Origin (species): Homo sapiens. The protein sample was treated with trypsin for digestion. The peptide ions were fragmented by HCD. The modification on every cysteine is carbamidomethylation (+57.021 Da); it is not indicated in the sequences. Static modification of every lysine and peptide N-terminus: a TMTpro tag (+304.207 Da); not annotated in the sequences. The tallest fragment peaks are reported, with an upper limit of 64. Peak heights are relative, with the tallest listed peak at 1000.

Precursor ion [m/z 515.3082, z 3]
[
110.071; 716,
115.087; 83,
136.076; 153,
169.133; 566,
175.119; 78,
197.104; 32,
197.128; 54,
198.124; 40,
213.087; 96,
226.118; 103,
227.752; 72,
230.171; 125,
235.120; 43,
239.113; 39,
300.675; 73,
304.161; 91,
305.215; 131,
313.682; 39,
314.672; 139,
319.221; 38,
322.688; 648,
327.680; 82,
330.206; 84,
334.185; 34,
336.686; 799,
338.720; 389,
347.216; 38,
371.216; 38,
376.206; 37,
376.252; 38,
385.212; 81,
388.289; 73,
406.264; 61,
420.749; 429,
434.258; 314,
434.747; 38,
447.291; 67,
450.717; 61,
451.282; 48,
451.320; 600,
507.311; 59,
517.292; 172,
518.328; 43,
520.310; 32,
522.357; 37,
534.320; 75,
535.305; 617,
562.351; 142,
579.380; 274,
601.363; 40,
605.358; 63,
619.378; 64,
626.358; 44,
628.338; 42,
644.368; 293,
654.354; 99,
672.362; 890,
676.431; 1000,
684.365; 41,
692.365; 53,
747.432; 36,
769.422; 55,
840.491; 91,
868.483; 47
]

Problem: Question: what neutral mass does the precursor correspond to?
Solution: A neutral mass of 1542.903 Da follows from (m/z − 1.00728) × 3.

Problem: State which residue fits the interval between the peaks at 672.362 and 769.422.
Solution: The peaks are 97.060 apart, matching proline (P) with residue mass 97.053.

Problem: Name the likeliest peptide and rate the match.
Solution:
  ETHPVPQK	confident

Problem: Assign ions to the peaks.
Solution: 110.071 is H immonium; 169.133 is int. PV-CO; 197.128 is int. PV; 198.124 is int. PQ-CO; 226.118 is int. PQ; 235.120 is int. HP; 239.113 is int. TH; 305.215 is tag ion; 327.680 is b3-H2O²⁺; 330.206 is y3-NH3²⁺; 334.185 is int. HPV; 336.686 is b3²⁺; 338.720 is y3²⁺; 376.206 is b4-H2O²⁺; 385.212 is b4²⁺; 406.264 is a1; 434.258 is b1; 434.747 is b5²⁺; 451.320 is y1; 507.311 is a2; 517.292 is b2-H2O; 535.305 is b2; 562.351 is y2-NH3; 579.380 is y2; 644.368 is a3; 654.354 is b3-H2O; 672.362 is b3; 676.431 is y3; 769.422 is b4; 840.491 is a5; 868.483 is b5